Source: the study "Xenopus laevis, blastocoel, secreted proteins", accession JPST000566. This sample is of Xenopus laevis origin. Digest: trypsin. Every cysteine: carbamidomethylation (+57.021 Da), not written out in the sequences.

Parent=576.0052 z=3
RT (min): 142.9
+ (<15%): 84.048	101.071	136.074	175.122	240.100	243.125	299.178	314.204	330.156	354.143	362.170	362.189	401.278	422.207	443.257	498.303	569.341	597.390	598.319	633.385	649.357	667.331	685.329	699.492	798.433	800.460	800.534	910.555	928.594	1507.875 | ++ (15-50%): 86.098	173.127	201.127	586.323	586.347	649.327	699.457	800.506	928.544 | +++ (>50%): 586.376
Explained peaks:
- y1, 175.12
- y3, 401.28
- y5, 586.38
- y6, 699.46
- y7, 800.51
- y8, 928.54
- b2, 201.13
- b3, 314.20
- b4, 443.26
- b7, 685.33
- b8, 798.43
- y5-NH3, 569.34
- y8-H2O, 910.56
- y12-H2O²⁺, 633.39
- y14-H2O, 1507.88
- b7-H2O, 667.33
- a2, 173.13
- int. GIQ, 299.18
- E-H2O immonium, 84.05
- L/I immonium, 86.10
- Q immonium, 101.07
Rank 1: TVIEQGGIQTIGQLIR (confident, 99%)
PTMs: none
Elemental formula: C75H132N22O24
Monoisotopic mass: 1724.9785 Da
Share of listed intensity explained: 65%
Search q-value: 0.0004
Observed mass: 1724.994 Da